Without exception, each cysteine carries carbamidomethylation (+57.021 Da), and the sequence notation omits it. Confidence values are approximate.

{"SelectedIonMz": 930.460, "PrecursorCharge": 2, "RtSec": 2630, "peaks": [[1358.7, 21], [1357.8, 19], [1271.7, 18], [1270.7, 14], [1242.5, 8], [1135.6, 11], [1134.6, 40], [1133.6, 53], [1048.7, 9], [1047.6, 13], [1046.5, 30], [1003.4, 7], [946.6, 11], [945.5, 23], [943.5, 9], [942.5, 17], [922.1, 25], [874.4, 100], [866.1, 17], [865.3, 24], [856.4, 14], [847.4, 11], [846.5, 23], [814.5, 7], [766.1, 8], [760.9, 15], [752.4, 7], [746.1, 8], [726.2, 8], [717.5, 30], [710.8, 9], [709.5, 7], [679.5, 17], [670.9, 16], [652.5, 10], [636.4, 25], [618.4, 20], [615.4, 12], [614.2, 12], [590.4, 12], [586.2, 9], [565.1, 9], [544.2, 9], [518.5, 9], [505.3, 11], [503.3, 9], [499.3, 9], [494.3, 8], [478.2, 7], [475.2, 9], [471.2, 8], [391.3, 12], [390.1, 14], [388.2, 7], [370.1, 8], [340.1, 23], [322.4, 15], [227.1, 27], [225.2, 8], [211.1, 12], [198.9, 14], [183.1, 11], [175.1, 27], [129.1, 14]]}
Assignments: 175.1 [y1] | 183.1 [a2] | 211.1 [b2] | 340.1 [b3] | 475.2 [a4] | 503.3 [b4] | 505.3 [y4] | 590.4 [b5] | 618.4 [y5] | 679.5 [y12^2] | 709.5 [b6-H2O] | 717.5 [y6] | 760.9 [y13^2] | 814.5 [b7] | 846.5 [y7] | 847.4 [y7 13C] | 874.4 [y15^2] | 945.5 [y8] | 946.6 [y8 13C] | 1046.5 [y9] | 1047.6 [y9 13C] | 1133.6 [y10] | 1134.6 [y10 13C] | 1242.5 [b11] | 1270.7 [y11] | 1357.8 [y12]
Leading candidate: LPEYSHSTVEVLNSER
Match probability: 0.99
Modified residues: none | Chemical formula: C80H126N22O29 | Explained intensity: 54% | Backbone bonds with an ion: 13 of 15 | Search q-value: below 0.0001 | Source protein: Fatty acid synthase (MSMEI_4637, I7GCU8) | Position in protein: 1721-1736 | Protein's organism: Mycolicibacterium smegmatis | Measured neutral mass: 1858.905 Da | Order taken from the database: N13-E15

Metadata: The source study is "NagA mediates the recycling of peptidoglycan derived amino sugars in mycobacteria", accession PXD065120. Source species: Mycolicibacterium smegmatis. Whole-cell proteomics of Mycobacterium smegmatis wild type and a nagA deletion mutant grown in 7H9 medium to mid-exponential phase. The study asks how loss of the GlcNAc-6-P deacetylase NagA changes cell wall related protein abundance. Experimental condition: material: whole cells; medium: Middlebrook 7H9; time: mid-exponential phase (OD600 0.8); genotype: nagA deletion mutant. Protease used: trypsin. Spectra from Orbitrap Fusion. Fragments were measured at unit resolution, so match them within 0.5 m/z.